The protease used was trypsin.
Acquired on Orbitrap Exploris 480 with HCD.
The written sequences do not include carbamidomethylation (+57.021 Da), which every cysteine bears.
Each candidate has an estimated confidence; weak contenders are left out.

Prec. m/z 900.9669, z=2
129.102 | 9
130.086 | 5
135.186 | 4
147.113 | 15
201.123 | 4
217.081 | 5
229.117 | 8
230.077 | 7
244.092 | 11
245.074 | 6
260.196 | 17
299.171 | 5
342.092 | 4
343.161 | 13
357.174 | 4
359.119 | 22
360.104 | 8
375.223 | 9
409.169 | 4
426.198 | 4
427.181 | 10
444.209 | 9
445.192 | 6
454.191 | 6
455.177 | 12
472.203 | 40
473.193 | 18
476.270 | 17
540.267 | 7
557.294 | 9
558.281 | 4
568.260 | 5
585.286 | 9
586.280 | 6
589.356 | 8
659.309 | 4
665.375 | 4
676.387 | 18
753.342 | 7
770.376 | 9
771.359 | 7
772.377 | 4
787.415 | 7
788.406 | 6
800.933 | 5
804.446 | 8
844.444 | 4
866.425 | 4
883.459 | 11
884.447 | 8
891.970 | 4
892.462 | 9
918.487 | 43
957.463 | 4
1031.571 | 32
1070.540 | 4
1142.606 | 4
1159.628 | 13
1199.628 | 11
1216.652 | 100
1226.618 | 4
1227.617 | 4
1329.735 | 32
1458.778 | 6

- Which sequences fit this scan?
  IDNEIGQINQSLTDLK
Chance of being right: 0.99

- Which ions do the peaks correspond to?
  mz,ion
1216.652,y11
918.487,y8
472.203,b4
1031.571,y9
1329.735,y12
359.119,int(DNE)
676.387,y6
260.196,y2
476.270,y4
147.113,y1
343.161,b3
1159.628,y10
455.177,b4-17
883.459,b8
1199.628,y11-17
244.092,int(NE)
375.223,y3
892.462,parent-17^2
444.209,a4
129.102,y1-18
585.286,b5
557.294,a5
804.446,y7
229.117,b2
589.356,y5
753.342,b7-17
230.077,int(DN)
787.415,y7-17
1458.778,y13
454.191,b4-18
299.171,int(IGQ)
217.081,int(TD)
568.260,b5-17
130.086,y1-17
866.425,b8-17
357.174,int(NEI)
201.123,a2
665.375,y12^2
1142.606,y10-17
891.970,parent-18^2